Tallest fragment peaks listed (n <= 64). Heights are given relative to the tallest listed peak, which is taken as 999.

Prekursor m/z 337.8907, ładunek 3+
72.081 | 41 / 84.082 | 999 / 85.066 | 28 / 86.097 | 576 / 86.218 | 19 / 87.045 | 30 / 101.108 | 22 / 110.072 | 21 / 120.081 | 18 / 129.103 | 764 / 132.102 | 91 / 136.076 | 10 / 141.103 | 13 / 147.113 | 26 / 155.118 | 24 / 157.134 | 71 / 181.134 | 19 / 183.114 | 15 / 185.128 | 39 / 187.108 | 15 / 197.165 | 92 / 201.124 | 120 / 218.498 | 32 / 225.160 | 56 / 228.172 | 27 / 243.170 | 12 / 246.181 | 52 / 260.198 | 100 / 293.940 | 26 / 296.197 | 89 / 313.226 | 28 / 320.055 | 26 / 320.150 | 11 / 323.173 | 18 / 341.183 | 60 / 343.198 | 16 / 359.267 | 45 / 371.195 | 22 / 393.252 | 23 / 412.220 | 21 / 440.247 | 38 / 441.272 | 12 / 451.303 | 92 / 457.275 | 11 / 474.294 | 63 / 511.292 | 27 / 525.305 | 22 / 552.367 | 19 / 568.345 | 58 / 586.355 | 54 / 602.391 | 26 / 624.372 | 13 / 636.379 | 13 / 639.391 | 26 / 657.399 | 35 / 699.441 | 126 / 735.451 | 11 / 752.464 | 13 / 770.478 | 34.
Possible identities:
  KLAPKDVKI - confident
Formula: C47H86N12O12; Monoisotopic mass: 1010.6488 Da; Mass error: +1.4 ppm; Backbone bonds with an ion: 7 of 8; Precursor neutral mass: 1010.650 Da; Order not shown by the fragments: K1-L2
Annotated peaks:
| m/z | ion |
|---|---|
| 72.081 | immonium V |
| 84.082 | immonium K-NH3 |
| 86.097 | immonium L/I |
| 101.108 | a1 |
| 132.102 | y1 |
| 225.160 | b2-NH3 |
| 243.170 | y2-NH3 |
| 260.198 | y2 |
| 296.197 | b3-NH3 |
| 313.226 | b3 |
| 341.183 | internal-PKD |
| 343.198 | internal-KDV |
| 359.267 | y3 |
| 393.252 | b4-NH3 |
| 412.220 | internal-APKD |
| 474.294 | y4 |
| 568.345 | internal-PKDVK |
| 602.391 | y5 |
| 636.379 | b6-NH3 |
| 699.441 | y6 |
| 752.464 | b7 |
| 770.478 | y7 |

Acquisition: The analysed material came from Homo sapiens. Conditions of this sample: extract: MHC class I immunoprecipitated peptides. Measurement was carried out with no protease digestion. For these measurements the instrument was orbitrap.